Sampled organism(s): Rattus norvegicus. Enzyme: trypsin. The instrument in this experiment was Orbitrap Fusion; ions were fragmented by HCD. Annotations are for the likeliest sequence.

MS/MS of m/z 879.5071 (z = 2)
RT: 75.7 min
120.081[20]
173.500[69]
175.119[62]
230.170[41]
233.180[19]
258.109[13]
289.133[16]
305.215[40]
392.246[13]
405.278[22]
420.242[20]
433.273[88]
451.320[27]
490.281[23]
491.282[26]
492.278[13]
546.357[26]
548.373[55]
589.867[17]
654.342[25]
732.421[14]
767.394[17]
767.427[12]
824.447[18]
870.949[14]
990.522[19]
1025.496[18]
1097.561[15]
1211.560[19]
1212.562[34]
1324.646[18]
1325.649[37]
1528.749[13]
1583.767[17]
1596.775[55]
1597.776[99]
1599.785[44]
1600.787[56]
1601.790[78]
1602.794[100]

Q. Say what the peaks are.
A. 305.215 (intact tag); 392.246 (a1); 420.242 (b1); 451.320 (y1); 491.282 (b2); 548.373 (y2); 654.342 (b3); 767.427 (b4); 824.447 (b5); 1097.561 (b7)

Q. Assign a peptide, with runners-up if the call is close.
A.
* [TMTpro]-DAYIGLC[Carbamidomethyl]LPK[TMTpro] | near certain

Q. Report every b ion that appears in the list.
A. b1, b2, b3, b4, b5 and b7.

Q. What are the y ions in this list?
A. y1 and y2.

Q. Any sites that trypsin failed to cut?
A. Missed sites: 0.

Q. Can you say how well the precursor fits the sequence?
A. Taking 879.5094 as the calculated m/z, the error equals -2.6 ppm.